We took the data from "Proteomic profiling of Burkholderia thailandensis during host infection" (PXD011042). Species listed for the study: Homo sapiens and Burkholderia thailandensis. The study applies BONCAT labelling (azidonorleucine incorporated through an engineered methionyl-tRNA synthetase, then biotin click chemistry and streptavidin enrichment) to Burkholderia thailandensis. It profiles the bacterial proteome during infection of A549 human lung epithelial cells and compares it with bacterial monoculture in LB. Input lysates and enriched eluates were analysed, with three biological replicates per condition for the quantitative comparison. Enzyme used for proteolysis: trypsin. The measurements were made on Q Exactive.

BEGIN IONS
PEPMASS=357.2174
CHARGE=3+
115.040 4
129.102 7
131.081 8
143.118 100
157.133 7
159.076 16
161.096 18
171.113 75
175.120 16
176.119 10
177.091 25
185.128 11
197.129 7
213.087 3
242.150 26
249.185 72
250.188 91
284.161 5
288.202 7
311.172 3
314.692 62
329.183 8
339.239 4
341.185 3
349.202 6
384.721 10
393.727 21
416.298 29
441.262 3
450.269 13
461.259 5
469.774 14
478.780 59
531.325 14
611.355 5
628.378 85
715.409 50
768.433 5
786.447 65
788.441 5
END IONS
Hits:
1. IGLASPDKIR (confidence 99%)
Modifications: none
Calculated mass: 1068.6291 Da
Cleavages seen: 9 of 9
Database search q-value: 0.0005
Protein: DNA-directed RNA polymerase subunit beta' (rpoC, Q2SU20)
Protein's organism: Burkholderia thailandensis
Measured neutral mass: 1068.630 Da
Residues whose order the peaks leave open: none
Fragment matches: 175.120 is y(1) | 288.202 is y(2) | 416.298 is y(3) | 531.325 is y(4) | 628.378 is y(5) | 314.692 is y(5)(2+) | 715.409 is y(6) | 786.447 is y(7) | 393.727 is y(7)(2+) | 450.269 is y(8)(2+) | 478.780 is y(9)(2+) | 171.113 is b(2) | 611.355 is y(5)-NH3 | 349.202 is y(6)-H2O(2+) | 768.433 is y(7)-H2O | 384.721 is y(7)-H2O(2+) | 441.262 is y(8)-H2O(2+) | 469.774 is y(9)-H2O(2+) | 143.118 is a(2) | 131.081 is int. AS-CO | 157.133 is int. LA-CO | 159.076 is int. AS | 185.128 is int. LA | 213.087 is int. PD | 242.150 is int. GLA | 329.183 is int. GLAS | 341.185 is int. PDK